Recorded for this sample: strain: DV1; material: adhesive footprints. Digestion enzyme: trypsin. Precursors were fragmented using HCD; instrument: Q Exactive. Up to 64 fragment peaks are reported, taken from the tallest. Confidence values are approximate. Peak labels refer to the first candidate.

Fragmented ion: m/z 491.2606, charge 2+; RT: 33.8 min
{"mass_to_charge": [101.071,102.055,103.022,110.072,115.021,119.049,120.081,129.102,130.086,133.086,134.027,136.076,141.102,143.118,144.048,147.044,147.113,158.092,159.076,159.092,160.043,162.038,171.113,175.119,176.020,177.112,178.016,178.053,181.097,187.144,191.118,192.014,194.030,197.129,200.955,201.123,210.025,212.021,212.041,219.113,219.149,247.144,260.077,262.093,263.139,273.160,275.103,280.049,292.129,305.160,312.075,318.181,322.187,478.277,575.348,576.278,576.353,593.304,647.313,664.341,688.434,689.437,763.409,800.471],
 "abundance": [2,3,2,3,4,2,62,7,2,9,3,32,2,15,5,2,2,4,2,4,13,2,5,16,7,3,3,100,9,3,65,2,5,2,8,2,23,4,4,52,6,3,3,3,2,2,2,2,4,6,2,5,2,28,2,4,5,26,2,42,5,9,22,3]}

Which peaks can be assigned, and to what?
imm. F 120.08, internal VA-CO 143.12, y(1)-NH3 158.09, internal VA 171.11, y(1) 175.12, a(2) 191.12, b(2) 219.11, internal FV-CO 219.15, internal FV 247.14, y(2)-NH3 305.16, b(3) 318.18, y(2) 322.19, y(4) 478.28, y(5)-NH3 576.28, y(5) 593.30, y(6)-NH3 647.31, y(6) 664.34, y(7) 763.41

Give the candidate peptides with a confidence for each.
AFVAN(+0.98)GVFR (almost certain, 99%)